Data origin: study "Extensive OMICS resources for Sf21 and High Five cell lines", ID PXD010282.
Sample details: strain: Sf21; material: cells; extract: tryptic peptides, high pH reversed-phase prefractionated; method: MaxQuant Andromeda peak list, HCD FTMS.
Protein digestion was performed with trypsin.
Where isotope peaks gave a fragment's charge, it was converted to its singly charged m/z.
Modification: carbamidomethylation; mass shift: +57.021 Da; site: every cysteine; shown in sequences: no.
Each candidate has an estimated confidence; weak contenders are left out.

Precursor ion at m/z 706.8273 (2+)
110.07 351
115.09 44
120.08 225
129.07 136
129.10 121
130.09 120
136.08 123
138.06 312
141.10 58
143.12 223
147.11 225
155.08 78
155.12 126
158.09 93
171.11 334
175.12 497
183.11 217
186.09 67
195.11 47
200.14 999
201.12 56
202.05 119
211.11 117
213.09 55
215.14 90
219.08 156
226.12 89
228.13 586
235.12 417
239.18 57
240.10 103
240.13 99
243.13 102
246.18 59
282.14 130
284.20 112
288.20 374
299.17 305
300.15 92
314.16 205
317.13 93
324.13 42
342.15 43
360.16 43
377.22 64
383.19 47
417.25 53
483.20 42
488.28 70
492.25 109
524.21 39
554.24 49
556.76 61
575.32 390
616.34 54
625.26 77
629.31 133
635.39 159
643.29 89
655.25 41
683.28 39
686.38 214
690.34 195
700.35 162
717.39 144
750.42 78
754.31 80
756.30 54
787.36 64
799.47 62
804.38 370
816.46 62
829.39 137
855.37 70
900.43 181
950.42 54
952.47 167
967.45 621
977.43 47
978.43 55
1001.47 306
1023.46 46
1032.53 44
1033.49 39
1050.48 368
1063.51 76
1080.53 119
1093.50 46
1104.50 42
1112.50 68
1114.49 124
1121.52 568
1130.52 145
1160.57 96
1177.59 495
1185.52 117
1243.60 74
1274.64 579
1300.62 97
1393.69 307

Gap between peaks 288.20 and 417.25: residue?
The residue matching the gap of 129.05 is glutamate (E), residue mass 129.04.

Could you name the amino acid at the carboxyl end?
Arginine [R].

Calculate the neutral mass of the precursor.
1411.640 Da, calculated as (m/z − 1.00728) × 2.

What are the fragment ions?
175.12 is y1 +R; 288.20 is y2 +L; 417.25 is y3 +E; 488.28 is y4 +A; 575.32 is y5 +S; 690.34 is y6 +D; 804.38 is y7 +N; 967.45 is y8 +Y; 1114.49 is y9 +M[Oxidation]; 1185.52 is y10 +A; 228.13 is b2 +NL; 299.17 is b3 +A; 158.09 is y1-NH3; 787.36 is y7-NH3; 950.42 is y8-NH3; 1050.48 is y9-CH4SO; 1121.52 is y10-CH4SO; 211.11 is b2-NH3; 282.14 is b3-NH3; 200.14 is a2; 136.08 is imm. Y

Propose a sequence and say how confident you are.
1) NLAM[Oxidation]YNDSAELR (99%)